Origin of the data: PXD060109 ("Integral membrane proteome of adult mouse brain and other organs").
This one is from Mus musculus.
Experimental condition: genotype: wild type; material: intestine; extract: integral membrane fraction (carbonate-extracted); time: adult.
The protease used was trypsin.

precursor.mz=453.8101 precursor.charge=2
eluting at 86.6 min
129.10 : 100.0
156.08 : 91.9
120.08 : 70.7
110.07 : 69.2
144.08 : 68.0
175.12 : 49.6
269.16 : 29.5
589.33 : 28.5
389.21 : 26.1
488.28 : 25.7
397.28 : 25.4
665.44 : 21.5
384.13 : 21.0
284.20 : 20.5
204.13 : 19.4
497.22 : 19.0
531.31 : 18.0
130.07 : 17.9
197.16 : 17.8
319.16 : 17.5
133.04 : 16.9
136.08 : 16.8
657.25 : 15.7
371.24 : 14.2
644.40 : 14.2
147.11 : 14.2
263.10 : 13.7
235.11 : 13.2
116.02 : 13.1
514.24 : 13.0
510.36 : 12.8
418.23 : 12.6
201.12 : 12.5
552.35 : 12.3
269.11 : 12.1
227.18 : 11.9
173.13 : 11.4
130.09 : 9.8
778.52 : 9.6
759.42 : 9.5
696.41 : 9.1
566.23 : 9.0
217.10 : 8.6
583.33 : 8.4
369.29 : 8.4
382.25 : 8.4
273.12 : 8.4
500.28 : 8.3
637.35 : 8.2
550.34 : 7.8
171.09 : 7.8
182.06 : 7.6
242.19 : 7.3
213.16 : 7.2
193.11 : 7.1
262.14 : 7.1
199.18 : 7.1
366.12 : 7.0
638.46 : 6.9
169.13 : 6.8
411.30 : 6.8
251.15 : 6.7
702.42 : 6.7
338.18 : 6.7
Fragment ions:
110.07,Imm-H
156.08,y1
242.19,b2
251.15,y2-H2O
269.16,y2
284.20,int(LVA)
382.25,y3
397.28,int(LLVA)
552.35,y5
638.46,b6
665.44,y6
778.52,y7
Sequences that fit:
#1 KLLVALLH - almost certain, 99%
Modified residues: none
Calculated monoisotopic mass: 905.6062 Da
Intensity explained: 26%
Bond coverage: 6 of 7
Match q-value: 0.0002
Source protein: Annexin A13 (Anxa13, Q99JG3)
Residues: 310-317
Taxon: Mus musculus
Measured neutral mass: 905.606 Da
Probable co-eluting peptide: HMDLC[Carbamidomethyl]LTVVDR, 3+, precursor 453.56. Ions: y1 175.12, b2 269.11, b3 384.13, y3 389.21, y4 488.28, b4 497.22, y5 589.33, b5 657.25, y6 702.42